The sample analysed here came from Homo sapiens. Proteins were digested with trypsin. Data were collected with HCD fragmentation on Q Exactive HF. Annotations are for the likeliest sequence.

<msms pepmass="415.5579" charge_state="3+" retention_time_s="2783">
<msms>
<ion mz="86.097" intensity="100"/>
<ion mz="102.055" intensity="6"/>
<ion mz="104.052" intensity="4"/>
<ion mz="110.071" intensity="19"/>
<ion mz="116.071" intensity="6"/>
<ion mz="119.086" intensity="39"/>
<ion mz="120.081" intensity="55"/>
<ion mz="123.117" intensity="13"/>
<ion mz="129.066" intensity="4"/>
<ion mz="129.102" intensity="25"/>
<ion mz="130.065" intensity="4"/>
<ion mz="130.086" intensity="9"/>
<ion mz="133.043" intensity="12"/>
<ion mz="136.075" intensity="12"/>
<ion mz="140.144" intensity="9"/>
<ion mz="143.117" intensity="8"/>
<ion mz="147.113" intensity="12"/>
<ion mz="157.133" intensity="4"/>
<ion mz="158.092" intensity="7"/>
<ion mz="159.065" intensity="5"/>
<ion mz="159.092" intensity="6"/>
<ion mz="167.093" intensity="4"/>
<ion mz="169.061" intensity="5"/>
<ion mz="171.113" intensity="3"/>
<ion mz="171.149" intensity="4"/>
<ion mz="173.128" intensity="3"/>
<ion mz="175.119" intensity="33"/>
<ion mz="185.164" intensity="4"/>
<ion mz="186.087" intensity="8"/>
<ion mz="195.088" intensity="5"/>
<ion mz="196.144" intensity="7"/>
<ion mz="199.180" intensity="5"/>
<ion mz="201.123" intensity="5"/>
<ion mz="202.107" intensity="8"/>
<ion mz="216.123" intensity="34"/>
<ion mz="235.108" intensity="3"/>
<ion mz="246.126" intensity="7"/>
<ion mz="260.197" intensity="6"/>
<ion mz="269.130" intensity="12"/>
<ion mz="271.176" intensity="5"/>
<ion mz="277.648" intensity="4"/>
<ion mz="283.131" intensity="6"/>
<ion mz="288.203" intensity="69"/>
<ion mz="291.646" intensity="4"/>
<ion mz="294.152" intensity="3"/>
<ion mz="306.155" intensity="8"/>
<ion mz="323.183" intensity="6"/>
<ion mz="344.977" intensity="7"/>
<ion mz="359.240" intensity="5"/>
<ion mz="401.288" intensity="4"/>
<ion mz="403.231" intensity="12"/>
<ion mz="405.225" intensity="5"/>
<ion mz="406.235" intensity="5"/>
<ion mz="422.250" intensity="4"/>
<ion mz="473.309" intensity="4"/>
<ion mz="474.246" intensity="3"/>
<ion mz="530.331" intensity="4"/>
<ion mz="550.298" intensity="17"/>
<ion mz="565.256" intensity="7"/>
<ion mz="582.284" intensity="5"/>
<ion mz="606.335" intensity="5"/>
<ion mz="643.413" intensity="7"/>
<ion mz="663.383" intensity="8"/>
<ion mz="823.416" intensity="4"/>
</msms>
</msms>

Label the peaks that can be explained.
immonium L/I 86.097
y2+ 288.203
immonium F 120.081
y1+ 175.119
immonium H 110.071
y4+ 550.298
immonium C(cam) 133.043
y3+ 403.231
b3-NH3+ 306.155
y5+ 663.383
y1-NH3+ 158.092
b5-NH3+ 565.256
b3+ 323.183
b5-NH3++ 283.131
b5+ 582.284
b4-NH3+ 405.225
y2-NH3+ 271.176
GH internal 195.088
GH-CO internal 167.093
b4+ 422.250
y6+ 823.416
b5++ 291.646

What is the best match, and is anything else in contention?
KGHVC(+57.02)IFDIR (99%)

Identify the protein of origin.
DmX-like protein 2 (DMXL2, Q8TDJ6), residues 2921 to 2930.